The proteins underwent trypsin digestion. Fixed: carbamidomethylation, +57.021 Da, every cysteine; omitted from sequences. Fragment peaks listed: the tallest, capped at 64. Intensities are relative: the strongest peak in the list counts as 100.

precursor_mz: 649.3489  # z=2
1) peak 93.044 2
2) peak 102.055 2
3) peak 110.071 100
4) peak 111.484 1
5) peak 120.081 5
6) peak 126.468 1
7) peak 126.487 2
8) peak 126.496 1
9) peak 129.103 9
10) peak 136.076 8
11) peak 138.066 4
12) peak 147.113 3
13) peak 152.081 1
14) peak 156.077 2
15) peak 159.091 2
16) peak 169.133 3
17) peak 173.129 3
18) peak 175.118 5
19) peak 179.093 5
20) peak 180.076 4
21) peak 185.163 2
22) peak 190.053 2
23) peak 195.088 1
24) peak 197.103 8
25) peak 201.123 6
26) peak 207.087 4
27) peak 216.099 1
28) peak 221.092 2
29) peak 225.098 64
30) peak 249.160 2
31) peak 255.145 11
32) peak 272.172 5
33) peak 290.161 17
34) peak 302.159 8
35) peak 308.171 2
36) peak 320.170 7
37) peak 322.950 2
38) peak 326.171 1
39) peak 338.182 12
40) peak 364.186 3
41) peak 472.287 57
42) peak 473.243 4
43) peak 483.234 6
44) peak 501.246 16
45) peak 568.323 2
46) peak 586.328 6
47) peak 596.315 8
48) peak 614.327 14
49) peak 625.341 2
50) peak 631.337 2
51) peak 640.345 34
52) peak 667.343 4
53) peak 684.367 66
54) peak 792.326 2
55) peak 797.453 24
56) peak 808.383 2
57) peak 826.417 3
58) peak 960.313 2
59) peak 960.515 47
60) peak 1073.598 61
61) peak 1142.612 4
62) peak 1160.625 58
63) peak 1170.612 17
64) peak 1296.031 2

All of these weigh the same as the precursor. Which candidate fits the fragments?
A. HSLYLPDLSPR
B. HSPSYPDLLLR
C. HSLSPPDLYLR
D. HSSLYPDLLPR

Option: A; peptide: HSLYLPDLSPR. Number of matched b and y ions: 13 for A, 4 for B, 6 for C and 5 for D.

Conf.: 0.99
Interpreted peaks: imm(H) at 110.071 | y6 at 684.367 | b2 at 225.098 | y9 at 1073.598 | y10 at 1160.625 | y4 at 472.287 | y8 at 960.515 | p-18^2 at 640.345 | y7 at 797.453 | b4 at 501.246 | b5 at 614.327 | b3 at 338.182 | y2-17 at 255.145 | b5-18 at 596.315 | a2 at 197.103 | imm(Y) at 136.076 | b3-18 at 320.170 | b4-18 at 483.234 | SL internal at 201.123 | y2 at 272.172 | y1 at 175.118 | b2-18 at 207.087 | y6-17 at 667.343 | y10-18 at 1142.612 | SLY internal at 364.186 | SL-28 internal at 173.129 | b7 at 826.417 | LPD internal at 326.171